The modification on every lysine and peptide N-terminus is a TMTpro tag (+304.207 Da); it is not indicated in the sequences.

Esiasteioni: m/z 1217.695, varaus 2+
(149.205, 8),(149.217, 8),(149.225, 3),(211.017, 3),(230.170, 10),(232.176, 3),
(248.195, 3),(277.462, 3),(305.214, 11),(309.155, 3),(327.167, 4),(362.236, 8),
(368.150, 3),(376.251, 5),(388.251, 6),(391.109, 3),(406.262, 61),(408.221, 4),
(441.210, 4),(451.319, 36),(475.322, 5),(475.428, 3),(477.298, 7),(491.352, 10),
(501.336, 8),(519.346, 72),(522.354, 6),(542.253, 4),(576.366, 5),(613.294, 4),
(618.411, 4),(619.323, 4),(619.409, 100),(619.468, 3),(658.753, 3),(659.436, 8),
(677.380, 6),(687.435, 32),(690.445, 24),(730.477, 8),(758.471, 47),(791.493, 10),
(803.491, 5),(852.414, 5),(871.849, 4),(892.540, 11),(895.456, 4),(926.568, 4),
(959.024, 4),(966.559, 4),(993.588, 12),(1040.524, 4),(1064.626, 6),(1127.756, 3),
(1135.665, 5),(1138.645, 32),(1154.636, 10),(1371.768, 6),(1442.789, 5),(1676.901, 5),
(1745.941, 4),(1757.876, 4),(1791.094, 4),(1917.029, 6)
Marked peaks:
451.319: y1 +K
522.354: y2 +A
619.409: y3 +P
690.445: y4 +A
791.493: y5 +T
892.540: y6 +T
993.588: y7 +T
1064.626: y8 +A
1135.665: y9 +A
1676.901: y15
406.262: b1 +T
519.346: b2 +L
687.435: b4 +PA
758.471: b5 +A
926.568: b7 +PA
501.336: b2-H2O
491.352: a2
659.436: a4
730.477: a5
327.167: internal APAS
408.221: internal PAAPA
441.210: internal PASAN
542.253: internal PASANT
305.214: intact tag
Likeliest peptide: TLPAAPASANTAATTTAPAK (prob. 99%)
Modifications: only the fixed ones; Elemental formula: C94[13C]14H182N24[15N]4O34; Bonds covered: 14 of 19; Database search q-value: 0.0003; From protein: Phosphatase and actin regulator 4 (Phactr4, Q501J7); Observed mass: 2433.375 Da

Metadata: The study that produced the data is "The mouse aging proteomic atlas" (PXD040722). The biological source of the sample is Mus musculus. Sample conditions: strain: C57BL/6J; genotype: wild type; mixed in run: ages 6, 15, 24 and 30 months. Protease used: trypsin. Which instrument? Orbitrap Fusion Lumos.